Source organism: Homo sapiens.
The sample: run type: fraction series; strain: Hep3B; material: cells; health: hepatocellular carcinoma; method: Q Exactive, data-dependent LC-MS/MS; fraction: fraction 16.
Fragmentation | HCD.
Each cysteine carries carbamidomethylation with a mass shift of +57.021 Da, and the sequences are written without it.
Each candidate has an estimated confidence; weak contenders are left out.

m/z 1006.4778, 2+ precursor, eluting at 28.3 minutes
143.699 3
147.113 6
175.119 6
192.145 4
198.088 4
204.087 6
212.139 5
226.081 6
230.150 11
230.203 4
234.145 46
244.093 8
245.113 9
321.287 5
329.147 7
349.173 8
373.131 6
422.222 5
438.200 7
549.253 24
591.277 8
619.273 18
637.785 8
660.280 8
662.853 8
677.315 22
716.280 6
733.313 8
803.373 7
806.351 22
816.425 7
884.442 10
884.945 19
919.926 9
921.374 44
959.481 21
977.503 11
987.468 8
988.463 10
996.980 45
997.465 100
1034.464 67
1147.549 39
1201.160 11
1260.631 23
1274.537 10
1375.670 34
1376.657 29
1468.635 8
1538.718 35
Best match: QDTKYDLILDEQAEDSK at M+1
Est. probability: 90%
Theoretical neutral mass: 2009.9429 Da
Intensity explained: 78%
Bonds covered: 13 of 16
Protein: Peptidyl-prolyl cis-trans isomerase-like 4 (PPIL4, Q8WUA2)
Location: 359-375
Residues the ladder does not order: Q1-D2, T3-K4, A13-E14
Fragment annotation:
* 147.113 = y1
* 212.139 = internal-TK-H2O
* 226.081 = b2-H2O
* 230.150 = internal-TK
* 234.145 = y2
* 244.093 = b2
* 329.147 = internal-EQA
* 349.173 = y3
* 549.253 = y5
* 619.273 = b5-NH3
* 660.280 = y6-NH3
* 677.315 = y6
* 733.313 = b6-H2O
* 806.351 = y7
* 884.442 = y15²⁺
* 884.945 = y15²⁺ 13C
* 921.374 = y8
* 959.481 = b8-H2O
* 977.503 = b8
* 996.980 = prec-H2O²⁺
* 997.465 = prec-NH3²⁺
* 1034.464 = y9
* 1147.549 = y10
* 1260.631 = y11
* 1375.670 = y12
* 1538.718 = y13